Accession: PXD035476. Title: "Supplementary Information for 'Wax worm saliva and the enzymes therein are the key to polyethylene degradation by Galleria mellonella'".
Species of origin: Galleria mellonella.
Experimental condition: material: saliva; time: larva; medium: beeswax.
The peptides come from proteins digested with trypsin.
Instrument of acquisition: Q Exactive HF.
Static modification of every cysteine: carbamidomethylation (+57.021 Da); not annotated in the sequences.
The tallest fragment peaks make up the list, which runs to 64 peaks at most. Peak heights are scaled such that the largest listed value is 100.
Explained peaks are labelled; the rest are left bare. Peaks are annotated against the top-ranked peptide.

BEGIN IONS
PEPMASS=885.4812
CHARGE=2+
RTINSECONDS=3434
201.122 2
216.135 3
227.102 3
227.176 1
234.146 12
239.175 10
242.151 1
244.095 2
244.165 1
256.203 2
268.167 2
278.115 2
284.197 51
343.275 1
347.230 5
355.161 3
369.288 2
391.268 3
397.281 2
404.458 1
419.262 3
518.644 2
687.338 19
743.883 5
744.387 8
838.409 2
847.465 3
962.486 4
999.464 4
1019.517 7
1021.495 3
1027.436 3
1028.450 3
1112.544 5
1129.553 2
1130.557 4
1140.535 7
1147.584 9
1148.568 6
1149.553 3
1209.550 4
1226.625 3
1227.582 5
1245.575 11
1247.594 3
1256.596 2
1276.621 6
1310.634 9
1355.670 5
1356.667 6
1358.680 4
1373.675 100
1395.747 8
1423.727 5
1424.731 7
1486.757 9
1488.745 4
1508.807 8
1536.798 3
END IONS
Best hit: unidentified
Measured neutral mass: 1768.948 Da